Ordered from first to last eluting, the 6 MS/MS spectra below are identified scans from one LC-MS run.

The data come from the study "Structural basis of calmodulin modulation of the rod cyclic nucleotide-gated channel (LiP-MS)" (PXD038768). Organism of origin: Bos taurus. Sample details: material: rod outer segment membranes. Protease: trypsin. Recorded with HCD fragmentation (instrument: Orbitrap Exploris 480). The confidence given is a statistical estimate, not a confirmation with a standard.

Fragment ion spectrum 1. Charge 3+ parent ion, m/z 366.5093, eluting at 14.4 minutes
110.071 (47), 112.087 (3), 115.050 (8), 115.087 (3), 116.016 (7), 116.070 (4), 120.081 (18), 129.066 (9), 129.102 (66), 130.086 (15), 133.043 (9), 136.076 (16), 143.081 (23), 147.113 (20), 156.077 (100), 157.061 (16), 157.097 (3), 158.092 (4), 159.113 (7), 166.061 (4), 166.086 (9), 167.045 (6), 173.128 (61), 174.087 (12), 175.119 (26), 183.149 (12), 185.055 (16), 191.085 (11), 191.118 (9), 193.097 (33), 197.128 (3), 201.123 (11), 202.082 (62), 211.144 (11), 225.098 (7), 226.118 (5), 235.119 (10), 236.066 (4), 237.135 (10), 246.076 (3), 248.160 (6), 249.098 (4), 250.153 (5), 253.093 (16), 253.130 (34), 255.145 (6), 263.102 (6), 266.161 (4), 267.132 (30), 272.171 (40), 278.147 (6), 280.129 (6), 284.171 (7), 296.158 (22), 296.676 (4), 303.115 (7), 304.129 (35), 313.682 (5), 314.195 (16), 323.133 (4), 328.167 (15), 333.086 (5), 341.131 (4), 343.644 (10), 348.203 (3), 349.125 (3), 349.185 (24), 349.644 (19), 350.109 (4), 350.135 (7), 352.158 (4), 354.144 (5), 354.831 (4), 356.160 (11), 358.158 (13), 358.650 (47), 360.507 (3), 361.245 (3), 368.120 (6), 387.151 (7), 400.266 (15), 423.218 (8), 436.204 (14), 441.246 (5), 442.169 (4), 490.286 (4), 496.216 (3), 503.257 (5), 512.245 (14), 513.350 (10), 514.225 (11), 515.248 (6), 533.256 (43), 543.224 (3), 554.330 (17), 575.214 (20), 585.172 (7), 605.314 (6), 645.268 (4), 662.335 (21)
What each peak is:
immonium H 110.071
immonium R-NH3 112.087
immonium C(cam) 133.043
y1-NH3 158.092
y1 175.119
a2 225.098
b2 253.093
y2-NH3 255.145
y2 272.171
y8^3 328.167
b3-H2O 350.109
precursor-H2O^3 360.507
b3 368.120
y3 400.266
y7^2 423.218
y4 513.350
b5 585.172
Putative peptide: DHDGC[+57.0215]LKPR - strong, 90%
Calculated monoisotopic mass: 1096.5084 Da
Precursor mass error: -2.1 ppm
Bonds covered: 7 of 8

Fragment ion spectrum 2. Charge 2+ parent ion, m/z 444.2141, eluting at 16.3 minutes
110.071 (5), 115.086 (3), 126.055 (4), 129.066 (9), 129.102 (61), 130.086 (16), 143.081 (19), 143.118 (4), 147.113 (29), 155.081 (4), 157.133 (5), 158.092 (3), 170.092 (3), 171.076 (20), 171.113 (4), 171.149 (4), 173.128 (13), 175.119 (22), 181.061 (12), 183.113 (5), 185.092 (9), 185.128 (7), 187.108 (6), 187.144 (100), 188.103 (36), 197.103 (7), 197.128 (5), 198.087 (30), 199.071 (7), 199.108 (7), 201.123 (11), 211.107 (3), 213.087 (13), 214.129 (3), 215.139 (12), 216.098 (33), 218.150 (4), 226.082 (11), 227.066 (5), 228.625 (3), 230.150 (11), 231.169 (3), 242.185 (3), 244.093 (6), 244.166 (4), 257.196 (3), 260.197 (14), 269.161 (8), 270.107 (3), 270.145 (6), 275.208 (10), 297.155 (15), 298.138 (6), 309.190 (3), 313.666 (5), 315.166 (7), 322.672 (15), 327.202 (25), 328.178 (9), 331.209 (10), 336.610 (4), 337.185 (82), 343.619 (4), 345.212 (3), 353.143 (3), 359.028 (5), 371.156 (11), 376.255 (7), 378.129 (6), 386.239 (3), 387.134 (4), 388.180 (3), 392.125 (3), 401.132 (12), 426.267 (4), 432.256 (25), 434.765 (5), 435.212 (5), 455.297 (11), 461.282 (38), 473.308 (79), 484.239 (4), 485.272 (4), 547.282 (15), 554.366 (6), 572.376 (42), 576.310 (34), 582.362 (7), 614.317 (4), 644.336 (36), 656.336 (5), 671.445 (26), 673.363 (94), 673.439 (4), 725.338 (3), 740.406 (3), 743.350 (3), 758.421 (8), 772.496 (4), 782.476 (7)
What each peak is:
y1-NH3 158.092
y1 175.119
a2 216.098
b2-H2O 226.082
b2-NH3 227.066
b2 244.093
y6-H2O^2 313.666
y6^2 322.672
y3 331.209
y4 432.256
precursor-H2O^2 435.212
y5 547.282
y6 644.336
Putative peptide: QDPDTGVR - strong, 90%
Calculated monoisotopic mass: 886.4145 Da
Precursor mass error: -0.9 ppm
Bonds covered: 5 of 7

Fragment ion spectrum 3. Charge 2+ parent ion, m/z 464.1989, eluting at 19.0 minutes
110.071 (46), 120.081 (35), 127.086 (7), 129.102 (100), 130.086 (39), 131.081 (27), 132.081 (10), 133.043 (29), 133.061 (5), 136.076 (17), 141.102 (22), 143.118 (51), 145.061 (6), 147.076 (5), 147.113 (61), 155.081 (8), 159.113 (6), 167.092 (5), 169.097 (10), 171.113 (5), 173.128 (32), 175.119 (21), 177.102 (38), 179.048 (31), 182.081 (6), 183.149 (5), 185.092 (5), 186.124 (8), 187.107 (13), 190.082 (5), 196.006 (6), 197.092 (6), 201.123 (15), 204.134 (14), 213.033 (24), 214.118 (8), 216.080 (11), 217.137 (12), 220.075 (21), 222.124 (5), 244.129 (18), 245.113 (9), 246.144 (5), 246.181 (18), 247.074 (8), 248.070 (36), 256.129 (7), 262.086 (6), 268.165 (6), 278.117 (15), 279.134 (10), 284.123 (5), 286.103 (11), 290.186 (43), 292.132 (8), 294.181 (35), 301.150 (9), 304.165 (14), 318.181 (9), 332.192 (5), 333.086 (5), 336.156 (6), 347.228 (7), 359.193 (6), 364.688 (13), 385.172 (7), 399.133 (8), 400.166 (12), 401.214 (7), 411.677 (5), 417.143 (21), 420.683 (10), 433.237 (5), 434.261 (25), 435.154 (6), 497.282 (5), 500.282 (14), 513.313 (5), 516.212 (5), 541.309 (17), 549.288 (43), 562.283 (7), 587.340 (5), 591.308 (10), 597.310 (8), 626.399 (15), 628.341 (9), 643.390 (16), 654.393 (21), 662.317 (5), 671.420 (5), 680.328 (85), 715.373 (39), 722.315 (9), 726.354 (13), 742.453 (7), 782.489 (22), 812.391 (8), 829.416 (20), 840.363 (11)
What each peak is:
y1-H2O 129.102
y1-NH3 130.086
immonium C(cam) 133.043
y1 147.113
a2 220.075
y2 246.181
b2 248.070
y3 347.228
y7-H2O^2 411.677
y7^2 420.683
y4 434.261
int(MDST) 435.154
y5 549.288
y6-H2O 662.317
y6 680.328
y7 840.363
Putative peptide: SC[+57.0215]MDSTVK - very strong, 99%
Calculated monoisotopic mass: 926.3838 Da
Precursor mass error: -0.5 ppm
Bonds covered: 7 of 7

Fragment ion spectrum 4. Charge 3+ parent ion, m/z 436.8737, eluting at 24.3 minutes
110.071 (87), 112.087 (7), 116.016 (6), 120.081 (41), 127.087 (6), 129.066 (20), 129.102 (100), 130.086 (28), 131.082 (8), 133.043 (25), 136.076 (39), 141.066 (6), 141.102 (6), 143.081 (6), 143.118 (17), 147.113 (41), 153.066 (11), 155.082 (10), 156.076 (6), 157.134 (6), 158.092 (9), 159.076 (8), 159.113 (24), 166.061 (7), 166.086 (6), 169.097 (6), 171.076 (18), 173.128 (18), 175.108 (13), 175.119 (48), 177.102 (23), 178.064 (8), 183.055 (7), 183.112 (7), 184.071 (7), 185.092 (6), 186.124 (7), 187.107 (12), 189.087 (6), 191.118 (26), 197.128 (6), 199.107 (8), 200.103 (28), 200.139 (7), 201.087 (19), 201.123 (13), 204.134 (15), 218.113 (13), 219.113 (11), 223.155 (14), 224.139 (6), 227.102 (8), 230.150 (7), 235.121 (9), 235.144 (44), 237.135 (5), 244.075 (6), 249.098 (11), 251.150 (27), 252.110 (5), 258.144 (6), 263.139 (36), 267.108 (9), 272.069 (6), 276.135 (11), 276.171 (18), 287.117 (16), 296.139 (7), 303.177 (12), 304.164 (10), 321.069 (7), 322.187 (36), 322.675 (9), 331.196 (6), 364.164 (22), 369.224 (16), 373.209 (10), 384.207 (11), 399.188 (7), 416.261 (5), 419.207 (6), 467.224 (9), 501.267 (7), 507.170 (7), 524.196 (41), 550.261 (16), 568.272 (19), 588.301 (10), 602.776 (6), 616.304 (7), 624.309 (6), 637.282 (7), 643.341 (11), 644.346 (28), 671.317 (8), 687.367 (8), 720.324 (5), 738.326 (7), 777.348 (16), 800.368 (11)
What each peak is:
immonium H 110.071
y1-H2O 129.102
y1-NH3 130.086
y1 147.113
y3^2 187.107
a2 223.155
b2 251.150
y2-H2O 258.144
y3 373.209
y5 588.301
Putative peptide: HLPEDENTPEK - strong, 90%
Calculated monoisotopic mass: 1307.5994 Da
Precursor mass error: -0.1 ppm
Bonds covered: 4 of 10

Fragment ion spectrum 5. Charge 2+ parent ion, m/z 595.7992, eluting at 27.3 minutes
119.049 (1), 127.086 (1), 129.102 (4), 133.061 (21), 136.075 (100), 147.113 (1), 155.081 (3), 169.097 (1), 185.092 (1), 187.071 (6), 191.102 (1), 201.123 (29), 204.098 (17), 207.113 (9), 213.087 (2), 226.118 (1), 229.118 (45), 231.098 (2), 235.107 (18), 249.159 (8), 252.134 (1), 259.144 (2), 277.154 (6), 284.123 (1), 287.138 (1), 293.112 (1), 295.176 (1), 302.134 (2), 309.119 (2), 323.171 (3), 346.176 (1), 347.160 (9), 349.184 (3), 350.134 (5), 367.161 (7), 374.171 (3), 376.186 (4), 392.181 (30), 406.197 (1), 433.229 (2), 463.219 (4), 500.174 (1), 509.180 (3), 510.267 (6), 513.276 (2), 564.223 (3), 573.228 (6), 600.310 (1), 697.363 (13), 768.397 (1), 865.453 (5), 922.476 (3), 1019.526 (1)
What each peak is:
b4-NH3 309.119
y7^2 349.184
y8-NH3^2 376.186
y9^2 433.229
y11^2 510.267
y5 513.276
y6 600.310
y7 697.363
y8 768.397
y9 865.453
y10 922.476
y11 1019.526
Putative peptide: GNPGPAPSPSPGR - strong, 90%
Calculated monoisotopic mass: 1189.5840 Da
Precursor mass error: -0.1 ppm
Bonds covered: 7 of 12

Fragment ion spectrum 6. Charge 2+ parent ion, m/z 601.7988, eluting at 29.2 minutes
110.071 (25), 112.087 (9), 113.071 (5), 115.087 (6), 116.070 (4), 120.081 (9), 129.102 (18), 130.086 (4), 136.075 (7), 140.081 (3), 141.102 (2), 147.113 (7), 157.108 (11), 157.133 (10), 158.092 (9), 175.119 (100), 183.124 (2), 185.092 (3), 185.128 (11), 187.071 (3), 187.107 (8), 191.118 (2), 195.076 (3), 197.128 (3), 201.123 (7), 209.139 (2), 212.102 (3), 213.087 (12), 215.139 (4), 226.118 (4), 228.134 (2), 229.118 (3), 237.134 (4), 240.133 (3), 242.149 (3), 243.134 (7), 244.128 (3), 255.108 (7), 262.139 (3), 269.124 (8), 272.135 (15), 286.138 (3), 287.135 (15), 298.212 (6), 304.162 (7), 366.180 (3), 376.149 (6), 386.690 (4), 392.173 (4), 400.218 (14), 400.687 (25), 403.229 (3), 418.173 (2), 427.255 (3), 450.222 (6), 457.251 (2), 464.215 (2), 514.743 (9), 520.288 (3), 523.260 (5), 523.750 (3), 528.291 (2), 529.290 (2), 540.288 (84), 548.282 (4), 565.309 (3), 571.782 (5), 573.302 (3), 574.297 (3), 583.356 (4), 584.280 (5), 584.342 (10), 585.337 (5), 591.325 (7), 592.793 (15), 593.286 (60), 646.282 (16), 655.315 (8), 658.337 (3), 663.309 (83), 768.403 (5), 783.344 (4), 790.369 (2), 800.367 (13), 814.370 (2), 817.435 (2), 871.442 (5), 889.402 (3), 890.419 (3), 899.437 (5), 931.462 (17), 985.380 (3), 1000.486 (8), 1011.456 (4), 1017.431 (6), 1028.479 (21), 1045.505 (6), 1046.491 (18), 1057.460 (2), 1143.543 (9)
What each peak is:
immonium H 110.071
immonium R-NH3 112.087
immonium Y 136.075
y1-H2O 157.108
y1-NH3 158.092
y1 175.119
int(ID-CO) 201.123
int(HV-CO) 209.139
int(ID) 229.118
int(HV) 237.134
b2-NH3 255.108
b2 272.135
y2-NH3 287.135
y2 304.162
int(IDH) 366.180
b6-NH3^2 392.173
b6^2 400.687
y3 403.229
b3-NH3 418.173
b7^2 450.222
b8^2 514.743
a4 520.288
y4-NH3 523.260
y8^2 523.750
y4 540.288
b4 548.282
precursor-H2O^2 592.793
precursor-NH3^2 593.286
b5-NH3 646.282
y5 655.315
b5 663.309
y6 768.403
b6-NH3 783.344
b6 800.367
a7 871.442
b7 899.437
y7 931.462
a8 1000.486
b8-NH3 1011.456
b8 1028.479
y8 1046.491
Putative peptide: RDYIDHVER - very strong, 99%
Calculated monoisotopic mass: 1201.5840 Da
Precursor mass error: -0.8 ppm
Bonds covered: 8 of 8